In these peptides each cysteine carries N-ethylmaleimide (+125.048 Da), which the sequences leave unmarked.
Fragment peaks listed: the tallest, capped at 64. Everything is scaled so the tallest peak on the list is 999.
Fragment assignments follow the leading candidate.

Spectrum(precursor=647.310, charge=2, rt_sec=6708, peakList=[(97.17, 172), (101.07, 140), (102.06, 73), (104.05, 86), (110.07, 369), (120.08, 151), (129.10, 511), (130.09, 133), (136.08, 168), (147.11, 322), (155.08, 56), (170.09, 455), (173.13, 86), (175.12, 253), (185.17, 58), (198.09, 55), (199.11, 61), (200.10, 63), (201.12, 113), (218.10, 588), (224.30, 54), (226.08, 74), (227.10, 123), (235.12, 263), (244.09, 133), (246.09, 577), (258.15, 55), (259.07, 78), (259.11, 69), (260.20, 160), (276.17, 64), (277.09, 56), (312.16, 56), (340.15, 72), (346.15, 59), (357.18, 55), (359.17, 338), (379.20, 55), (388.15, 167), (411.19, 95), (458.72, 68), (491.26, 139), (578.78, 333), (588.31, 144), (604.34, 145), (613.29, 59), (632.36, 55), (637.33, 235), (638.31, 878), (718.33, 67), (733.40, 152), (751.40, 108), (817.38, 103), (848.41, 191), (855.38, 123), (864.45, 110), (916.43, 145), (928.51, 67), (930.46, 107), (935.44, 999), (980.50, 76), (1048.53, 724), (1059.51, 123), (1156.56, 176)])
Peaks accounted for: 175.12 = y1 +R; 276.17 = y2 +T; 491.26 = y4 +SQ; 604.34 = y5 +L; 848.41 = y7 +DE; 935.44 = y8 +S; 1048.53 = y9 +I; 246.09 = b2 +NM; 359.17 = b3 +I; 218.10 = a2; 638.31 = prec-H2O 2+; 173.13 = IS-CO internal; 201.12 = IS internal; 101.07 = immonium Q; 102.06 = immonium E; 104.05 = immonium M
Assignment: NMISDELSQTR (secure)
Modified residues: none
Calculated monoisotopic mass: 1292.6031 Da
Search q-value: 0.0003
Protein: Serine/threonine-protein kinase Genghis Khan (gek, Q9W1B0)
Location: 835-845
Taxon: Drosophila melanogaster
Precursor neutral mass: 1292.605 Da
Order taken from the database: N1-M2, D5-E6, S8-Q9

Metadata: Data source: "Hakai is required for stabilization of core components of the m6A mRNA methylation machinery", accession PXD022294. Species sampled: Drosophila melanogaster. The proteins were cleaved with trypsin. The measurements used Q Exactive Plus as the mass spectrometer and HCD for fragmentation.